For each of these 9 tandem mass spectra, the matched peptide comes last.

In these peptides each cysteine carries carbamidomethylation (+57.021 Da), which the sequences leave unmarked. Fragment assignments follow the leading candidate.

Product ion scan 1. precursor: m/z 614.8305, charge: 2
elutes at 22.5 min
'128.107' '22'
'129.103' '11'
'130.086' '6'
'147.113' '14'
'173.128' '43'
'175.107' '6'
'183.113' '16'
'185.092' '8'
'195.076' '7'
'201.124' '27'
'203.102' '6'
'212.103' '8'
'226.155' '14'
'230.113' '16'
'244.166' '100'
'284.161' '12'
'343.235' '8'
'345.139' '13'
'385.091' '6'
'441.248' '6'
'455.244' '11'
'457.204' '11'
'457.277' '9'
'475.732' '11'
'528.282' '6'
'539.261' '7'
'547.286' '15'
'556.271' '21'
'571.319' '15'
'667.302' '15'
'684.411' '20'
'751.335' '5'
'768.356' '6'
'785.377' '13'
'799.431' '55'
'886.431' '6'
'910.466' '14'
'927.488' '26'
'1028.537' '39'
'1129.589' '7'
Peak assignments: y1 (147.113), y2 (244.166), y3 (343.235), y4 (457.277), y5 (571.319), y6 (684.411), y7 (799.431), y8 (927.488), y9 (1028.537), y10 (1129.589), b2 (201.124), b8 (886.431), y1-H2O (129.103), y1-NH3 (130.086), y2-H2O (226.155), y8-NH3 (910.466), y8-H2O^2 (455.244), b2-H2O (183.113), b3-H2O (284.161), a2 (173.128), internal TT-CO (175.107), internal TT-H2O (185.092), internal TT (203.102), internal TQ-H2O (212.103), internal TQ (230.113), internal TQD (345.139), internal LNNV (441.248), internal DLNN (457.204)
Proposed peptides:
1) VTTQDLNNVPK, 99%
Calculated monoisotopic mass: 1227.6459 Da
Precursor neutral mass: 1227.646 Da

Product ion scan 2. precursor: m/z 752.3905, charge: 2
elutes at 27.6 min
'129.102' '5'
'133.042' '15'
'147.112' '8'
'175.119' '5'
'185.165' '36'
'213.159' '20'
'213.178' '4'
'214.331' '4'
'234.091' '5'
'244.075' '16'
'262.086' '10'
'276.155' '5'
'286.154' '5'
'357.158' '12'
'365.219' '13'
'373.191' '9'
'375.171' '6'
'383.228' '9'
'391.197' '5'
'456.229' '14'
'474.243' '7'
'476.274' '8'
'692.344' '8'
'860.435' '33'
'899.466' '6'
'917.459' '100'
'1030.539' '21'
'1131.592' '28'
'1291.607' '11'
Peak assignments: y1 (147.112), y2 (276.155), y4 (476.274), y6 (692.344), y8 (860.435), y9 (917.459), y10 (1030.539), y11 (1131.592), y12 (1291.607), b2 (213.159), b3 (373.191), b4 (474.243), b9 (899.466), y1-H2O (129.102), b4-H2O (456.229), a2 (185.165), internal CT-CO (234.091), internal CT-H2O (244.075), internal CT (262.086), internal CTI-H2O (357.158), internal CTI (375.171), imm C(cam) (133.042)
Proposed peptides:
1) IVCTIGPASESIEK, 99%
Calculated monoisotopic mass: 1502.7650 Da
Precursor neutral mass: 1502.766 Da

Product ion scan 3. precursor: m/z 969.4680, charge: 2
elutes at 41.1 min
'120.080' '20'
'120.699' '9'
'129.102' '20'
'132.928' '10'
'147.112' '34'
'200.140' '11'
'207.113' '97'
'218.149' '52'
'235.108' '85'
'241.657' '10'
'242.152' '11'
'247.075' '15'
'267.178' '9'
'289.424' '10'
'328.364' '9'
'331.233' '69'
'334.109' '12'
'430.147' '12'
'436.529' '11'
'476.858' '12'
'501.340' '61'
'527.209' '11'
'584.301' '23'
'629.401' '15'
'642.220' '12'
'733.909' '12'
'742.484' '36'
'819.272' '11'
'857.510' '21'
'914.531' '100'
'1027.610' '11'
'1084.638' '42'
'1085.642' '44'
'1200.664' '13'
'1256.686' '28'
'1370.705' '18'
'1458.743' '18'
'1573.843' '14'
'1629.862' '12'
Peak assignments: y1 (147.112), y2 (218.149), y3 (331.233), y5 (501.340), y6 (629.401), y7 (742.484), y8 (857.510), y9 (914.531), y10 (1027.610), y11 (1084.638), y13 (1256.686), b2 (235.108), y1-H2O (129.102), y2-H2O (200.140), a2 (207.113), internal LQ (242.152), internal MD (247.075), internal MDS (334.109), imm F (120.080), y11 M+1 (1085.642)
Proposed peptides:
1) SFMDSNGDGIGDLQGIIAK, 99%
Calculated monoisotopic mass: 1936.9200 Da
Precursor neutral mass: 1936.921 Da

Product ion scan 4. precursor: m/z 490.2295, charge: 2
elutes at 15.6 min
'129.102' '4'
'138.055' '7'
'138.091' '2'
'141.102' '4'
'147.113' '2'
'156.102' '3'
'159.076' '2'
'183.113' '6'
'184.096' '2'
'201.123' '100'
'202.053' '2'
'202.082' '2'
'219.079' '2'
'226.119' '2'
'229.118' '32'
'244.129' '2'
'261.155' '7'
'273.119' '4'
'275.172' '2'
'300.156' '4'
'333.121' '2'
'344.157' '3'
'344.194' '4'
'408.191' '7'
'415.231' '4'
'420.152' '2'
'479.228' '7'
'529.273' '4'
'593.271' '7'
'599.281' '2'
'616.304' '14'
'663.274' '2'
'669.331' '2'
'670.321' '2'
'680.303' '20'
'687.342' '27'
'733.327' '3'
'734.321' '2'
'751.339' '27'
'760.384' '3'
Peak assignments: y1 (147.113), y2 (261.155), y3 (408.191), y4 (479.228), y5 (593.271), y6 (680.303), y7 (751.339), b2 (229.118), b3 (300.156), y1-H2O (129.102), y2-NH3 (244.129), y3-CH4SO (344.194), y4-CH4SO (415.231), y5-CH4SO (529.273), y6-CH4SO (616.304), y6-NH3 (663.274), y7-CH4SO (687.342), y7-H2O (733.327), a2 (201.123), internal AS (159.076), internal SN (202.082), internal AM[+15.9949] (219.079), internal ASN (273.119), internal NAM[+15.9949] (333.121), internal ASNA (344.157), internal SNAM[+15.9949] (420.152)
Proposed peptides:
1) DLASNAM[+15.9949]NK, 99%
Calculated monoisotopic mass: 978.4440 Da
Precursor neutral mass: 978.444 Da

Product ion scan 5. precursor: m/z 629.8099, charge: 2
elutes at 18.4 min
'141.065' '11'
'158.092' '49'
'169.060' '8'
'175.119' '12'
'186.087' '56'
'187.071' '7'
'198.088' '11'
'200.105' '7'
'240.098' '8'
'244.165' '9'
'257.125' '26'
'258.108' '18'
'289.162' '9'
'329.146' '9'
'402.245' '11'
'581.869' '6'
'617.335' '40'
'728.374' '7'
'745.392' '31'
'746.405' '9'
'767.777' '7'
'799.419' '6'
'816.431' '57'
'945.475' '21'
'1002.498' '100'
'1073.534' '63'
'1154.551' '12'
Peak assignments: y1 (175.119), y2 (289.162), y3 (402.245), y5 (617.335), y6 (745.392), y7 (816.431), y8 (945.475), y9 (1002.498), y10 (1073.534), b2 (186.087), b3 (257.125), y6-NH3 (728.374), b2-NH3 (169.060), b3-NH3 (240.098), a2 (158.092), internal GE (187.071), internal AQ (200.105), internal AGE (258.108), internal EAQ (329.146)
Proposed peptides:
1) NAAGEAQSQINR, 99%
Calculated monoisotopic mass: 1257.6062 Da
Precursor neutral mass: 1257.605 Da

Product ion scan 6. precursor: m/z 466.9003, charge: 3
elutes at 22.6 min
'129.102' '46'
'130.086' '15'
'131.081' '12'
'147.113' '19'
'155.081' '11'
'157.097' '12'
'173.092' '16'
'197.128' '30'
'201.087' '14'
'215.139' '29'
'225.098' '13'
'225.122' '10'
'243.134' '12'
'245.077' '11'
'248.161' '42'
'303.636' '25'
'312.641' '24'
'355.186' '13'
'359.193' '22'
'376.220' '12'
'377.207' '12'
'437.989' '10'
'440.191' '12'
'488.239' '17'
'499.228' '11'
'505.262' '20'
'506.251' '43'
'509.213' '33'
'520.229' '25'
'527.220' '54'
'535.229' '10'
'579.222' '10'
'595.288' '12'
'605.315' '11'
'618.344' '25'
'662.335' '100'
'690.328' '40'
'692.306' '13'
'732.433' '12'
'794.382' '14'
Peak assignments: y1 (147.113), y2 (248.161), y3 (377.207), y4 (506.251), y5 (605.315), y6 (662.335), b5 (440.191), b6 (527.220), b7^2 (312.641), b9 (794.382), y1-H2O (129.102), y1-NH3 (130.086), y3-H2O (359.193), y4-H2O (488.239), b6-H2O (509.213), b7-H2O^2 (303.636), a2 (131.081), a6 (499.228), internal GV (157.097), internal SH (225.098)
Proposed peptides:
1) SASHGSPLGVEETK, 99%
Calculated monoisotopic mass: 1397.6787 Da
Precursor neutral mass: 1397.679 Da

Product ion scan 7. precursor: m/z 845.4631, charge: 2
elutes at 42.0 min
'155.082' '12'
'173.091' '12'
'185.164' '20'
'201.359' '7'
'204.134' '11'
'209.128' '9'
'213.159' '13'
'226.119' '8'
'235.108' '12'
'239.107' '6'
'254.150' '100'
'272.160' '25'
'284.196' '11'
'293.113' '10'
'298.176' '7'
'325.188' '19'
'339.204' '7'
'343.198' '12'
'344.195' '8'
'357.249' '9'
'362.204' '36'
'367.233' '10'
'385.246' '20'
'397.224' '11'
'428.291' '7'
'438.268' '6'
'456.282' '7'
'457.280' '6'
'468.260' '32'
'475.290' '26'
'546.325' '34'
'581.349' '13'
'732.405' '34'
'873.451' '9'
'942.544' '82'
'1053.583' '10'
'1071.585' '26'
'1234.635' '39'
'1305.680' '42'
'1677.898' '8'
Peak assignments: y2 (204.134), y4 (362.204), y5 (475.290), y6 (546.325), y7 (732.405), y9 (942.544), y10 (1071.585), y11 (1234.635), y12 (1305.680), b2 (173.091), b3 (272.160), b4 (385.246), b5 (456.282), y4-H2O (344.195), y5-H2O (457.280), y10-H2O (1053.583), b2-H2O (155.082), b3-H2O (254.150), b4-H2O (367.233), b5-H2O (438.268), a4 (357.249), internal VI-CO (185.164), internal VI (213.159), internal AY (235.108), internal VIA (284.196), internal YE (293.113), internal AIGT (343.198), internal PIW (397.224), internal PIWA (468.260), internal PIWAI (581.349)
Proposed peptides:
1) ATVIAYEPIWAIGTGK, 99%
Calculated monoisotopic mass: 1688.9138 Da
Precursor neutral mass: 1688.912 Da

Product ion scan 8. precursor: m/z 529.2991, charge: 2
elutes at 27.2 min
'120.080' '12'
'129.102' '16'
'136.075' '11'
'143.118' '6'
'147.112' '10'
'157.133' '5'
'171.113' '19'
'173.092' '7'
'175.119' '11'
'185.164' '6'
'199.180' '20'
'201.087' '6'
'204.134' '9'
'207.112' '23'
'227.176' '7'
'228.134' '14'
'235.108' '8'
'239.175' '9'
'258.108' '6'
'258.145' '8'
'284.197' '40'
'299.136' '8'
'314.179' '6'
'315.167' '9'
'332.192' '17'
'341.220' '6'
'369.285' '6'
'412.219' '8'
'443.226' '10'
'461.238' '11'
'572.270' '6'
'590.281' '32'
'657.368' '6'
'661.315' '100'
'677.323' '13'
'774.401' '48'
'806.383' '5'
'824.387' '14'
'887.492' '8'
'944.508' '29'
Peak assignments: y1 (147.112), y2 (204.134), y3 (332.192), y4 (461.238), y5 (590.281), y6 (661.315), y7 (774.401), y8 (887.492), y9 (944.508), b2 (171.113), b3 (284.197), y1-H2O (129.102), y3-NH3 (315.167), y4-H2O (443.226), y5-H2O (572.270), a2 (143.118), internal AE-CO (173.092), internal LI-CO (199.180), internal AE (201.087), internal LI (227.176), internal EQ (258.108)
Proposed peptides:
1) LGLIAEEQGK, 99%
Calculated monoisotopic mass: 1056.5815 Da
Precursor neutral mass: 1056.584 Da

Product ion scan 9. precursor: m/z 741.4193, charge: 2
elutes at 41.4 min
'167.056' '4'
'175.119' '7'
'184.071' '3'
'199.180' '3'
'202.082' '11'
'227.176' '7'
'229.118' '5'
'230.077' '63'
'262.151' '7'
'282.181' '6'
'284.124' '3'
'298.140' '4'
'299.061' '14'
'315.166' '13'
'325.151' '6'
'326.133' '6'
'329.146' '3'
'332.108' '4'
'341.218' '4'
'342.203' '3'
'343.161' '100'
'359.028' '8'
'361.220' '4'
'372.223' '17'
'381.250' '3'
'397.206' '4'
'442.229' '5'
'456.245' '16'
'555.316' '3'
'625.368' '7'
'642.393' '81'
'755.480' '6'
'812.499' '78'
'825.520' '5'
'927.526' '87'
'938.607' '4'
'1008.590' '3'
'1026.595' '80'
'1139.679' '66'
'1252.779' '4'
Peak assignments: y1 (175.119), y2 (262.151), y3 (361.220), y6 (642.393), y7 (755.480), y8 (812.499), y9 (927.526), y10 (1026.595), y11 (1139.679), b2 (230.077), b3 (343.161), b4 (456.245), b5 (555.316), y6-NH3 (625.368), y10-H2O (1008.590), b3-H2O (325.151), b3-NH3 (326.133), a2 (202.082), a3 (315.166), internal IL-CO (199.180), internal IL (227.176), internal DI (229.118), internal IPA (282.181), internal DIL (342.203), internal PALV (381.250)
Proposed peptides:
1) NDILVDGIPALVSR, 99%
Calculated monoisotopic mass: 1480.8249 Da
Precursor neutral mass: 1480.824 Da

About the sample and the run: Enzymatic digestion was performed using trypsin. Fragmentation by HCD; spectra measured on Q Exactive HF.